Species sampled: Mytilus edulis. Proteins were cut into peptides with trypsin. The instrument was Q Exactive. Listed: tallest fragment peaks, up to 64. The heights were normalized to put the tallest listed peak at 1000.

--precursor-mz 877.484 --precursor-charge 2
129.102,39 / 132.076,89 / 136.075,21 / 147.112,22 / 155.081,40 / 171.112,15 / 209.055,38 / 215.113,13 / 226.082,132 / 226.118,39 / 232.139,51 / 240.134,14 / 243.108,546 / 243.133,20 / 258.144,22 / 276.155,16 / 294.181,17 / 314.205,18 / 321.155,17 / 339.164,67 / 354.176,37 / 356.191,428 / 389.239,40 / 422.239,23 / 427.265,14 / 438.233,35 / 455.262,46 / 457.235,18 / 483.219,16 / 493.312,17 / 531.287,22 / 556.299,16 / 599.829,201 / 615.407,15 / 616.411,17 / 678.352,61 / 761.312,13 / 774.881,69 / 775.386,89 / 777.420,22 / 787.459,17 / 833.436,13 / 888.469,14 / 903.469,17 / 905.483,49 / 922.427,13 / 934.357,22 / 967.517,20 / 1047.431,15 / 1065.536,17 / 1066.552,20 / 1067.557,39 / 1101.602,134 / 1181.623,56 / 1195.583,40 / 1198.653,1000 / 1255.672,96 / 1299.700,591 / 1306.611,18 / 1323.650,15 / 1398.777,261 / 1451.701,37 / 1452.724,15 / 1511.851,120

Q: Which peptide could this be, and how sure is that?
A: NQLVTPPVQVFGIEGR [99%]

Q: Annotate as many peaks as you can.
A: 232.139 y2, 531.287 y5, 678.352 y6, 777.420 y7, 905.483 y8, 1101.602 y10, 1198.653 y11, 599.829 y11^2, 1299.700 y12, 1398.777 y13, 1511.851 y14, 243.108 b2, 356.191 b3, 455.262 b4, 457.235 y4-NH3, 1181.623 y11-NH3, 226.082 b2-NH3, 339.164 b3-NH3, 438.233 b4-NH3, 215.113 a2, 427.265 a4, 171.112 GI internal, 243.133 IE internal, 294.181 PPV internal, 314.205 LVT internal, 422.239 PPVQ internal

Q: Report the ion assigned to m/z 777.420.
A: mz=777.420; ion=y7; description=the last 7 residues (VFGIEGR), charge 1+